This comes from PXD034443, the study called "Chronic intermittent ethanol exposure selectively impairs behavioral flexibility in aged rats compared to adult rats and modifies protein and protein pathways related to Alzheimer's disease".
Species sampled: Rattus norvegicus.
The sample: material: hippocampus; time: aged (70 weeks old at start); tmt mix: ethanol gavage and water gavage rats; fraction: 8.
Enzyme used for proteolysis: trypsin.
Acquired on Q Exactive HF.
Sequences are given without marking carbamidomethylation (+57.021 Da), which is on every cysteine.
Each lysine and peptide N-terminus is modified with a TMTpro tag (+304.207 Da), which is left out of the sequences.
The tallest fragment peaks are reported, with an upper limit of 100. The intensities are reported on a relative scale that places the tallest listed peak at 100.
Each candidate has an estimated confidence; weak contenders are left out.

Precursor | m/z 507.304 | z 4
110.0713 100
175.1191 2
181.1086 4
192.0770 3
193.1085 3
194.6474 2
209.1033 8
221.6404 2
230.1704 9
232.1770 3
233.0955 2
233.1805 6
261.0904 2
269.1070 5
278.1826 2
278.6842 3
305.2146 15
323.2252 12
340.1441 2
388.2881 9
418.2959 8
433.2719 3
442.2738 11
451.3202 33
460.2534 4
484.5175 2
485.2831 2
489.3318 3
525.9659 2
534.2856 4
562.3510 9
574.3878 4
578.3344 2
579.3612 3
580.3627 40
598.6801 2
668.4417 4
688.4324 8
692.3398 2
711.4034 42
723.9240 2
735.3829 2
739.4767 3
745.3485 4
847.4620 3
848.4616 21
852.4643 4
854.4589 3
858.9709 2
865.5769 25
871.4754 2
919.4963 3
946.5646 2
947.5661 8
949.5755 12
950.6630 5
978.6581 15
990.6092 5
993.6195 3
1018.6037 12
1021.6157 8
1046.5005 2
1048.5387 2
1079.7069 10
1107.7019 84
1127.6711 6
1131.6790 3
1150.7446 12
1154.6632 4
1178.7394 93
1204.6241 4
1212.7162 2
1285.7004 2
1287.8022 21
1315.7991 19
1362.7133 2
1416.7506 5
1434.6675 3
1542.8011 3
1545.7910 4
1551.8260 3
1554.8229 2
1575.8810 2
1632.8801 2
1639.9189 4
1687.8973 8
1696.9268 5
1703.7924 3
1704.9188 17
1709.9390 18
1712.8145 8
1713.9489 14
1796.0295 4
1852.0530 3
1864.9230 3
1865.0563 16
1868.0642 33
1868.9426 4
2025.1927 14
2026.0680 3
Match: QKLEAHMEK
P(correct): 0.99
PTMs: only the fixed ones
Formula: C71[13C]21H155N17[15N]6O24S
Explained intensity: 60%
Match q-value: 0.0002
Measured neutral mass: 2025.187 Da
Peak labels: imm(H) at 110.0713; internal-AH-CO at 181.1086; internal-AH at 209.1033; internal-ME-CO at 233.0955; internal-ME at 261.0904; internal-HM at 269.1070; cleaved tag at 305.2146; internal-AHM at 340.1441; b1 at 433.2719; y1 at 451.3202; y5(2+) at 460.2534; b8(3+) at 525.9659; y2-H2O at 562.3510; y2 at 580.3627; y3 at 711.4034; b7(2+) at 723.9240; y4 at 848.4616; b2 at 865.5769; y5 at 919.4963; a3 at 950.6630; b3 at 978.6581; y6 at 1048.5387; a4 at 1079.7069; b4 at 1107.7019; a5 at 1150.7446; b5 at 1178.7394; a6 at 1287.8022; b6 at 1315.7991; b8 at 1575.8810